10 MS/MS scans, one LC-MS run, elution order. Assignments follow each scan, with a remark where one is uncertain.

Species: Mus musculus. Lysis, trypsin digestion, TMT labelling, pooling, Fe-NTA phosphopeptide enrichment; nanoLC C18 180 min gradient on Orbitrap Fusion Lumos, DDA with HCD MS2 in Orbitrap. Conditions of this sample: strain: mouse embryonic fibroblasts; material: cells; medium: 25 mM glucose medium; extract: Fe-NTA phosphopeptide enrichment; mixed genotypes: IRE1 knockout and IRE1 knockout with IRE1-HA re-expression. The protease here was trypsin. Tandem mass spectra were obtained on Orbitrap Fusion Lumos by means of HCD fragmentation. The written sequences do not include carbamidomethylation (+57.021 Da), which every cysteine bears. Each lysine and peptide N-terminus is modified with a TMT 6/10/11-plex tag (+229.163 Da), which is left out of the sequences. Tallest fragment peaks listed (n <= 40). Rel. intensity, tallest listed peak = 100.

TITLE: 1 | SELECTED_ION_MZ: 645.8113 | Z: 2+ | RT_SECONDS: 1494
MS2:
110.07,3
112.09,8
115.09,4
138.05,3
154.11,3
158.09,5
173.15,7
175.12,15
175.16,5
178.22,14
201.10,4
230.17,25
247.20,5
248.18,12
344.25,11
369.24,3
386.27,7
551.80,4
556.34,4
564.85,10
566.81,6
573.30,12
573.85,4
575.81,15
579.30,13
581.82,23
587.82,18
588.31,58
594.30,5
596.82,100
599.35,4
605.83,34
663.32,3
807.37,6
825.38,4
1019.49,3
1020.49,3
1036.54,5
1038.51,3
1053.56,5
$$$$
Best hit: RGSS[+79.9663]FQSGR
Match probability: 90%
Other candidates: RGS[+79.9663]SFQSGR 5%
Modifications: phosphorylation on S4 | Theoretical neutral mass: 1289.6081 Da | Protein match: Exocyst complex component 2 (Exoc2, Q9D4H1) | Order taken from the database: G2-S4, F5-G8
Matched peaks (top candidate): 112.09 -> immonium R-NH3; 158.09 -> y1-NH3; 175.12 -> y1; 230.17 -> intact tag; 386.27 -> b1; 594.30 -> y5; 596.82 -> precursor-H3PO4 2+; 599.35 -> b4-H3PO4; 663.32 -> y6-H3PO4; 807.37 -> y8-H3PO4

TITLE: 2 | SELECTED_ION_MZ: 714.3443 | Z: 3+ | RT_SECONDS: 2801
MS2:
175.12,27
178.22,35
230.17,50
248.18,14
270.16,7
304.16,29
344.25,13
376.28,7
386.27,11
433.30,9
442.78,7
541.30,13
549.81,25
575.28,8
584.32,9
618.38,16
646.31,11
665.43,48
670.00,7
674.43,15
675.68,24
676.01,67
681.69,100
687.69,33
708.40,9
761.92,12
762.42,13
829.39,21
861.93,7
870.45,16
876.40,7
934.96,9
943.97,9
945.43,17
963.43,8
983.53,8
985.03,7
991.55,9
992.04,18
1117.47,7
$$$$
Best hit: RPSLSRGDS[+79.9663]TEAAAEER
Match probability: 98%
Other candidates: none close
Modifications: phosphorylation on S9 | Theoretical neutral mass: 2140.0113 Da | Protein match: Protein FAM83H (Fam83h, Q148V8) | Order taken from the database: P2-D8, T10-E11, A13-E15
Matched peaks: 175.12 -> y1; 230.17 -> intact tag; 304.16 -> y2; 386.27 -> b1; 541.30 -> b8-NH3 2+; 549.81 -> b8 2+; 575.28 -> y5; 584.32 -> b9-H3PO4 2+; 646.31 -> y6; 665.43 -> b4-H2O; 681.69 -> precursor-H3PO4 3+; 829.39 -> y16-H3PO4 2+; 870.45 -> b15-H3PO4 2+; 876.40 -> y8; 934.96 -> b16-H3PO4 2+; 945.43 -> y9-H3PO4; 1117.47 -> y11-H3PO4

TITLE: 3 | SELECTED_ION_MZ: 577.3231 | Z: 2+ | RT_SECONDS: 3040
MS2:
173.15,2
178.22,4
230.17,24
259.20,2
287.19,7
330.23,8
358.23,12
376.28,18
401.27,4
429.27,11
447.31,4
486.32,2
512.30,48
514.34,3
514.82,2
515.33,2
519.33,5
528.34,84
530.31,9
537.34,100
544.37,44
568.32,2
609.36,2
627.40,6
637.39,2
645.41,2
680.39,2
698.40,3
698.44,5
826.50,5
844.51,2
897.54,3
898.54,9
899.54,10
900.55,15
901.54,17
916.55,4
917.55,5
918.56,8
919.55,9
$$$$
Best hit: GAAT[+79.9663]PAK
Match probability: 99%
Other candidates: none close
Modifications: phosphorylation on T4 | Theoretical neutral mass: 1152.6310 Da | Protein match: Nucleolin (Ncl, P09405) | Order taken from the database: none
Matched peaks: 230.17 -> intact tag; 259.20 -> a1; 287.19 -> b1; 330.23 -> a2; 358.23 -> b2; 376.28 -> y1; 401.27 -> a3; 429.27 -> b3; 447.31 -> y2; 512.30 -> b4-H3PO4; 528.34 -> precursor-H3PO4 2+; 544.37 -> y3; 568.32 -> precursor-H2O 2+; 609.36 -> b5-H3PO4; 627.40 -> y4-H3PO4; 680.39 -> b6-H3PO4; 698.44 -> y5-H3PO4

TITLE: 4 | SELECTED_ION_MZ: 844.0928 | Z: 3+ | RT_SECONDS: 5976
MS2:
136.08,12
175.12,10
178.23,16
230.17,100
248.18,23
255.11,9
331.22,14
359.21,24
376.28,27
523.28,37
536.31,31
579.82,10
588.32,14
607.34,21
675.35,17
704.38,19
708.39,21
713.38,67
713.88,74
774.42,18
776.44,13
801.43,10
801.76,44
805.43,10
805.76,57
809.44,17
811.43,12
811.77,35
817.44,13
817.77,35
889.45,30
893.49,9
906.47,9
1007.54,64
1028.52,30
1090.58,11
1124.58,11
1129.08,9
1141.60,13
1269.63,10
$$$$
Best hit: ETQSVDRLPST[+79.9663]PTTTACK
Match probability: 90%
Other candidates: ETQSVDRLPS[+79.9663]TPTTTACK 10%
Modifications: phosphorylation on T11 | Theoretical neutral mass: 2529.2552 Da | Protein match: La-related protein 4B (Larp4b, Q6A0A2) | Order taken from the database: T2-Q3, P9-T11, P12-T13
Matched peaks (top candidate): 230.17 -> intact tag; 331.22 -> a1; 359.21 -> b1; 376.28 -> y1; 523.28 -> b7 2+; 536.31 -> y2; 579.82 -> b8 2+; 588.32 -> b3; 607.34 -> y3; 675.35 -> b4; 708.39 -> y4; 713.38 -> b11-H3PO4 2+; 713.88 -> b11-H3PO4 2+ 13C; 774.42 -> b5; 809.44 -> y5; 811.43 -> precursor-H3PO4 3+; 889.45 -> b6; 1007.54 -> y7; 1028.52 -> b7-NH3; 1090.58 -> y8-H3PO4; 1141.60 -> b8-NH3

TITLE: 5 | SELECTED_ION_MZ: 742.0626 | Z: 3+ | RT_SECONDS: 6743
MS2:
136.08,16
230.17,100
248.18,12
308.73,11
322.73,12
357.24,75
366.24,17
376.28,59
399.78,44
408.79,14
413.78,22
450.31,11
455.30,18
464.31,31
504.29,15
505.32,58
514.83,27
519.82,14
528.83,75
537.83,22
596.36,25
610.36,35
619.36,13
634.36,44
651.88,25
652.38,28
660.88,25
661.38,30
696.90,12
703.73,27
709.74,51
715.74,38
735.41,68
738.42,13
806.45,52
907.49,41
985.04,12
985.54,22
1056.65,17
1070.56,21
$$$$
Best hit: KGS[+79.9663]ITEYTATEEK
Match probability: 95%
Other candidates: none close
Modifications: phosphorylation on S3 | Theoretical neutral mass: 2223.1644 Da | Protein match: BCL2/adenovirus E1B 19 kDa protein-interacting protein 2 (Bnip2, O54940) | Order taken from the database: K1-G2, S3-E6
Matched peaks: 136.08 -> immonium Y; 230.17 -> intact tag; 322.73 -> b2 2+; 357.24 -> b3-H3PO4 2+; 376.28 -> y1; 413.78 -> b4-H3PO4 2+; 464.31 -> b5-H3PO4 2+; 504.29 -> b5-H2O 2+; 505.32 -> y2; 528.83 -> b6-H3PO4 2+; 610.36 -> b7-H3PO4 2+; 634.36 -> y3; 660.88 -> b8-H3PO4 2+; 661.38 -> b8-H3PO4 2+ 13C; 735.41 -> y4; 806.45 -> y5; 907.49 -> y6; 1056.65 -> b6-H3PO4; 1070.56 -> y7

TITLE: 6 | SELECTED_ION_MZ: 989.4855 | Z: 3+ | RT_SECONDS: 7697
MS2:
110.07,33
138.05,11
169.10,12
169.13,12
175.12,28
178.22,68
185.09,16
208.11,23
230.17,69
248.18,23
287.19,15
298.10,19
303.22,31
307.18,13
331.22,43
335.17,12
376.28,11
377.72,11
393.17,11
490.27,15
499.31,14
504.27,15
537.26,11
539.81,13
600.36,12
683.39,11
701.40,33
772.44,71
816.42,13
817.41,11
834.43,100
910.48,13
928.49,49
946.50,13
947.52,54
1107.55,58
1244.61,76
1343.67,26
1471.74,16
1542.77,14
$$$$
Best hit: TPATTASS[+79.9663]PVTTAQVHCLPLSSSSTR
Match probability: 30%
Other candidates: TPATTASSPVTT[+79.9663]AQVHCLPLSSSSTR 30%; TPATTASSPVT[+79.9663]TAQVHCLPLSSSSTR 25%; TPATTAS[+79.9663]SPVTTAQVHCLPLSSSSTR 10%
Protein match: Nuclear factor NF-kappa-B p105 subunit (Nfkb1, P25799)
Matched peaks (top candidate): 110.07 -> immonium H; 169.10 -> int PA; 175.12 -> y1; 230.17 -> intact tag; 298.10 -> int HC; 303.22 -> a1; 331.22 -> b1; 499.31 -> b3; 537.26 -> y5; 600.36 -> b4; 683.39 -> b5-H2O; 701.40 -> b5; 772.44 -> b6; 816.42 -> y8-H2O; 817.41 -> y8-NH3; 834.43 -> y8; 928.49 -> b8-H3PO4; 947.52 -> y9; 1107.55 -> y10; 1244.61 -> y11; 1343.67 -> y12; 1471.74 -> y13; 1542.77 -> y14

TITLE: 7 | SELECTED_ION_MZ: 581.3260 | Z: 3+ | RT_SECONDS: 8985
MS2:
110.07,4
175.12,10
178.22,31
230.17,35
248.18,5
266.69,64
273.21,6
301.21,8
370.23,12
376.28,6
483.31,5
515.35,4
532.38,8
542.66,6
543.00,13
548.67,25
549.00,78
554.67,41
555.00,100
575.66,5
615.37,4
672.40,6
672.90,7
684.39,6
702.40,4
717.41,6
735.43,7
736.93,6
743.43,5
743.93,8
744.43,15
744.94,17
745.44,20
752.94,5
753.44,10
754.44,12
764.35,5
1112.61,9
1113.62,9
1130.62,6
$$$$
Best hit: AS[+79.9663]INSLLSDKR
Match probability: 40%
Other candidates: ASINSLLS[+79.9663]DKR 40%; ASINS[+79.9663]LLSDKR 20%
Protein match: Copper-transporting ATPase 1 (Atp7a, Q64430)
Matched peaks (top candidate): 175.12 -> y1; 230.17 -> intact tag; 266.69 -> y2 2+; 273.21 -> a1; 301.21 -> b1; 370.23 -> b2-H3PO4; 483.31 -> b3-H3PO4; 515.35 -> y2-NH3; 532.38 -> y2; 548.67 -> precursor-H3PO4 3+; 575.66 -> precursor-NH3 3+; 672.40 -> y10-H3PO4 2+; 672.90 -> y10-H3PO4 2+ 13C; 684.39 -> b5-H3PO4; 717.41 -> y4-NH3; 735.43 -> b10-H3PO4 2+; 764.35 -> b5-H2O; 1112.61 -> b9-H3PO4; 1113.62 -> b9-H3PO4 13C

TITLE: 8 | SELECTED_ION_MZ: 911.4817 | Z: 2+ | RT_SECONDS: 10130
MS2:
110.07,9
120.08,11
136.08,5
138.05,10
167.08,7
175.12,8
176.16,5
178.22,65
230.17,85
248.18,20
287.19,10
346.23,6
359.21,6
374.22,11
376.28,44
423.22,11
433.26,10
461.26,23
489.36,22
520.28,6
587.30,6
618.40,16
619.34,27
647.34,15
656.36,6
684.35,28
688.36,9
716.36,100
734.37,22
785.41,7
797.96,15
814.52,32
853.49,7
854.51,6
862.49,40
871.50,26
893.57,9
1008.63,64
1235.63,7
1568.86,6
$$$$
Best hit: GSSWS[+79.9663]PPPVEIK
Match probability: 99%
Other candidates: none close
Modifications: phosphorylation on S5 | Theoretical neutral mass: 1820.9479 Da | Protein match: Protein ELYS (Ahctf1, Q8CJF7) | Order taken from the database: P8-V9
Matched peaks: 230.17 -> intact tag; 287.19 -> b1; 346.23 -> a2; 374.22 -> b2; 376.28 -> y1; 423.22 -> int PPVE; 433.26 -> a3; 461.26 -> b3; 489.36 -> y2; 520.28 -> int PPPVE; 618.40 -> y3; 619.34 -> a4; 647.34 -> b4; 716.36 -> b5-H3PO4; 814.52 -> y5; 862.49 -> precursor-H3PO4 2+; 893.57 -> y6-H2O; 1008.63 -> y7; 1235.63 -> b10-H3PO4

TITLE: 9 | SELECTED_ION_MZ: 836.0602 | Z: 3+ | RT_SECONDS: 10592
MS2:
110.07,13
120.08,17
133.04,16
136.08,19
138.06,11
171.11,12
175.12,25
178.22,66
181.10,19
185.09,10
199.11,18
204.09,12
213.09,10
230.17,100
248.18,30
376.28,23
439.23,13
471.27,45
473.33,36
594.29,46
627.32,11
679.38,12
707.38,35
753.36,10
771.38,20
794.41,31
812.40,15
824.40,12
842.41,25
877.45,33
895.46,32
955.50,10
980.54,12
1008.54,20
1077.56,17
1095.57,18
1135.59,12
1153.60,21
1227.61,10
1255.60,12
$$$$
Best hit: FGCISTLSCPTLAGSSS[+79.9663]PAQR
Match probability: 80%
Other candidates: FGCISTLSCPTLAGSS[+79.9663]SPAQR 15%
Protein match: Protein mono-ADP-ribosyltransferase PARP9 (Parp9, Q8CAS9)
Matched peaks (top candidate): 120.08 -> immonium F; 133.04 -> immonium C(cam); 171.11 -> int PT-CO; 175.12 -> y1; 181.10 -> int PT-H2O; 199.11 -> int PT; 230.17 -> intact tag; 471.27 -> y4; 594.29 -> b3; 627.32 -> y6-H3PO4; 679.38 -> a4; 707.38 -> b4; 771.38 -> y8-H3PO4; 794.41 -> b5; 842.41 -> y9-H3PO4; 877.45 -> b6-H2O; 895.46 -> b6; 955.50 -> y10-H3PO4; 980.54 -> a7; 1008.54 -> b7; 1077.56 -> b8-H2O; 1095.57 -> b8; 1153.60 -> y12-H3PO4; 1227.61 -> a9; 1255.60 -> b9

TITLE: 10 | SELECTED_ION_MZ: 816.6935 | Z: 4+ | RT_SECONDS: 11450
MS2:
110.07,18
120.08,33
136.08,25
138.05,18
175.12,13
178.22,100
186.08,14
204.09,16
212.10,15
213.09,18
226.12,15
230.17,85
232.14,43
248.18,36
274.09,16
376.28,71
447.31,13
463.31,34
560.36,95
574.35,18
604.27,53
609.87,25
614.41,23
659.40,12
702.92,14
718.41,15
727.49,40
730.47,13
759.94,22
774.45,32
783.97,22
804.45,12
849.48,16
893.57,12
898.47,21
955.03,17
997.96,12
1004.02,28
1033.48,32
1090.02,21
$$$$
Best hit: GLLTLPS[+79.9663]PTPHLQMPNLEDAVAVPSK
Match probability: 75%
Other candidates: GLLTLPSPT[+79.9663]PHLQMPNLEDAVAVPSK 15%
Protein match: Chromatin assembly factor 1 subunit A (Chaf1a, Q9QWF0)
Matched peaks (top candidate): 110.07 -> immonium H; 230.17 -> intact tag; 376.28 -> y1; 463.31 -> y2; 560.36 -> y3; 614.41 -> b4; 727.49 -> b5; 730.47 -> y5; 783.97 -> b13-H3PO4 2+; 849.48 -> b14-H3PO4 2+; 893.57 -> b7-H3PO4; 898.47 -> b14 2+; 955.03 -> b16-H3PO4 2+; 1004.02 -> b16 2+